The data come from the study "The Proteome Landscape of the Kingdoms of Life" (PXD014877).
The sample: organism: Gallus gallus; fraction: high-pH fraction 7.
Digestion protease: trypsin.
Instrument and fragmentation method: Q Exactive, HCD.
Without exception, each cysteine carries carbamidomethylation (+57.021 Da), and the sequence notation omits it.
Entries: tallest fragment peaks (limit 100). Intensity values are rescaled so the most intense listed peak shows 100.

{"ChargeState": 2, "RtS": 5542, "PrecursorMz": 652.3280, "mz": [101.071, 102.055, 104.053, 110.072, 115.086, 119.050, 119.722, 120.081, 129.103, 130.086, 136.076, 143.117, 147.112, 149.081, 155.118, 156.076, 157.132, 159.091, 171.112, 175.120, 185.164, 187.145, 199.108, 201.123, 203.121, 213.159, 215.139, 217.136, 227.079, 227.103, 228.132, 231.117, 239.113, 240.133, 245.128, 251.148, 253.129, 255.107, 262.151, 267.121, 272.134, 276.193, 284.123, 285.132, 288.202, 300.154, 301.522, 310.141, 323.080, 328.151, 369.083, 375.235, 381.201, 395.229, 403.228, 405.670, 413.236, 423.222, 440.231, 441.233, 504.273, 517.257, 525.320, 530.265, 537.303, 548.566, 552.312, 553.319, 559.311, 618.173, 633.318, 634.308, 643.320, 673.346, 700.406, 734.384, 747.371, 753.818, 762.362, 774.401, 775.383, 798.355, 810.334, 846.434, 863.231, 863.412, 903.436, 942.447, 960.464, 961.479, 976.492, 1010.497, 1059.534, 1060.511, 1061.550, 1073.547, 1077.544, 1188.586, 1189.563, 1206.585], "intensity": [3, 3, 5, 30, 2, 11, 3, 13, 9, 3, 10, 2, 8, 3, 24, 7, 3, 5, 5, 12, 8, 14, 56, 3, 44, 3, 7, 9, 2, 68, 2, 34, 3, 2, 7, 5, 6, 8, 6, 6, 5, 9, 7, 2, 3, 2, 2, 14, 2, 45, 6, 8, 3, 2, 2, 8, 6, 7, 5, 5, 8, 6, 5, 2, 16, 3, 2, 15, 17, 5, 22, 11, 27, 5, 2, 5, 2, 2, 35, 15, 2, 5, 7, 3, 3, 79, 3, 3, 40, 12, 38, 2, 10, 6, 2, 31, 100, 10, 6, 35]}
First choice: PETLTEEEISR
Assignment confidence: good, 90%
PTMs: none; Monoisotopic mass: 1302.6303 Da; Precursor mass error: +8.5 ppm; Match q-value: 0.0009; From protein: Monofunctional C1-tetrahydrofolate synthase, mitochondrial (MTHFD1L, A0A8V0XSP4); Organism: Gallus gallus; Neutral mass: 1302.641 Da; Cleavage: one end was not made by the enzyme
Assignments:
mz,ion
1077.544,y9
863.412,y7
227.103,b2
199.108,a2
328.151,b3
976.492,y8
1206.585,y10
762.362,y6
643.320,precursor-H2O 2+
633.318,y5
310.141,b3-H2O
187.145,internal TL-CO
175.120,y1
1188.586,y10-H2O
1059.534,y9-H2O
504.273,y4
375.235,y3
215.139,internal TL
423.222,b4-H2O
245.128,y2-NH3
1060.511,y9-NH3
262.151,y2
1189.563,y10-NH3
413.236,a4
441.233,b4
201.123,internal IS
102.055,Imm-E
300.154,a3
530.265,y9-H2O 2+